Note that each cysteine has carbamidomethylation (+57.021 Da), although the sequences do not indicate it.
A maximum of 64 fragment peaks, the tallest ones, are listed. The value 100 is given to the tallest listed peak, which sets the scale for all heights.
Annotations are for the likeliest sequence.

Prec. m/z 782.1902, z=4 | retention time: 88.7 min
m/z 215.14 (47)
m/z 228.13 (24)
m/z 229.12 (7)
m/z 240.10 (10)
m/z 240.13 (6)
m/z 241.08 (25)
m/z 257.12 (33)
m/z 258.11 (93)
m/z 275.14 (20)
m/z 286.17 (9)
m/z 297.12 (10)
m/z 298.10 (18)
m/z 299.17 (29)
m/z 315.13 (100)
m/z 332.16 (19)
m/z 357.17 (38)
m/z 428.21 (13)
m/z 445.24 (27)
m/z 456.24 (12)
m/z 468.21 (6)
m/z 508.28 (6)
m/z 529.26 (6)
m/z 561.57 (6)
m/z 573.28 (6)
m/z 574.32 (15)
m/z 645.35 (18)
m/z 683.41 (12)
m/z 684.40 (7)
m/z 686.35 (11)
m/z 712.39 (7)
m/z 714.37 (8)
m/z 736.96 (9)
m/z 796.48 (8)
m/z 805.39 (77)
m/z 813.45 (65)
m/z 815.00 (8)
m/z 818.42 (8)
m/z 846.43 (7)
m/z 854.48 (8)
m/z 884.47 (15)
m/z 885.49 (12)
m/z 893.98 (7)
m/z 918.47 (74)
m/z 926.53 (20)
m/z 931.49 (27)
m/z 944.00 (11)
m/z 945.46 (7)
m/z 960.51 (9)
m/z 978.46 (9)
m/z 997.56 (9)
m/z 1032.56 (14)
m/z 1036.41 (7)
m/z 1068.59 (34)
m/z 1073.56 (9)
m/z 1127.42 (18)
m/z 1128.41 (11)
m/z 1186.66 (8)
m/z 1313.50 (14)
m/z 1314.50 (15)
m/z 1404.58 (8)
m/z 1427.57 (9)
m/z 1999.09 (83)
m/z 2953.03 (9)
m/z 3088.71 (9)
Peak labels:
275.14 y2
332.16 y3
445.24 y4
215.14 b2
286.17 b3
529.26 b5
714.37 b7
813.45 b8
926.53 b9
997.56 b10
1068.59 b11
893.98 b18^2
1999.09 b20
257.12 y2-18
258.11 y2-17
315.13 y3-17
428.21 y4-17
574.32 b12-18^2
645.35 b14-18^2
228.13 QV internal
229.12 EV internal
240.13 AAP internal
299.17 LGQ internal
357.17 VQE internal
456.24 DQVI internal
Best hit: TLAENKGVIAAPAAVHDQVIKVVQEVLGQQ
Estimated confidence: 90%
Alternatives: -
Mass error: +2.3 ppm | Intensity explained: 58% | Backbone bonds with an ion: 13 of 29 | Taxon: Sordaria macrospora | Precursor neutral mass: 3124.732 Da | Stretches of unproven order: T1-L2, E4-N5, K6-G7, P12-Q18, V19-I20, K21-V26

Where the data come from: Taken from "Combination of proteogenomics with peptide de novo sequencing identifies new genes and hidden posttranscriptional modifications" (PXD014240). This sample is of Sordaria macrospora origin. Experimental condition: strain: R19027 (wild type); genotype: wild type; genome: PRJNA391581; material: mycelium; time: 7 days; medium: BMM liquid medium; method: trypsin digestion, pH 8. Enzyme: trypsin.